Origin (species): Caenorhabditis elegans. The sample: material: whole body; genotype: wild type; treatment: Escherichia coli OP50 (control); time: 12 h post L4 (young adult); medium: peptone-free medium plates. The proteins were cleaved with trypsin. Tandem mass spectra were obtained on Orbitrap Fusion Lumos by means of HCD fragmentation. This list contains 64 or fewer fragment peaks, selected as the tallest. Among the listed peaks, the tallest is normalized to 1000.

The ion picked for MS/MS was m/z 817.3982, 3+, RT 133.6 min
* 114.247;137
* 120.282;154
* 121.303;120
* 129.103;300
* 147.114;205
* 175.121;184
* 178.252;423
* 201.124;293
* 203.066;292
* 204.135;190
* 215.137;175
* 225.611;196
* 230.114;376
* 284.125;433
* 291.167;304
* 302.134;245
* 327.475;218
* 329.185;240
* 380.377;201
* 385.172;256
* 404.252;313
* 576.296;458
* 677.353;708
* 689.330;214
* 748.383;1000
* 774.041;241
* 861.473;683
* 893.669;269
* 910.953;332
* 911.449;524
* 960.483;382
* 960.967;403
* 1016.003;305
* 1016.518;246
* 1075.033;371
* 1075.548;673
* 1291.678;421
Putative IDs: {"DSVTQVMFNHSETLLATGDLSGK": "99%"}
Modifications: none
Mass error: -2.7 ppm
Matched intensity: 69%
Cleavages seen: 13 of 22
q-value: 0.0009
Taxon: Caenorhabditis elegans
Neutral mass: 2449.173 Da
Stretches of unproven order: D1-S2, T4-Q5, M7-H10, S11-L14, G18-D19
What each peak is: 748.383 = y8, 677.353 = y7, 861.473 = y9, 911.449 = y17²⁺ M+1, 576.296 = y6, 284.125 = b3-H2O, 1291.678 = y13, 960.483 = y18²⁺, 230.114 = int. TQ, 1075.033 = y20²⁺, 910.953 = y17²⁺, 404.252 = y4, 1016.003 = y19-NH3²⁺, 291.167 = y3, 129.103 = y1-H2O, 201.124 = int. VT, 203.066 = b2, 385.172 = b4-H2O, 302.134 = b3, 329.185 = int. VTQ, 147.114 = y1, 204.135 = y2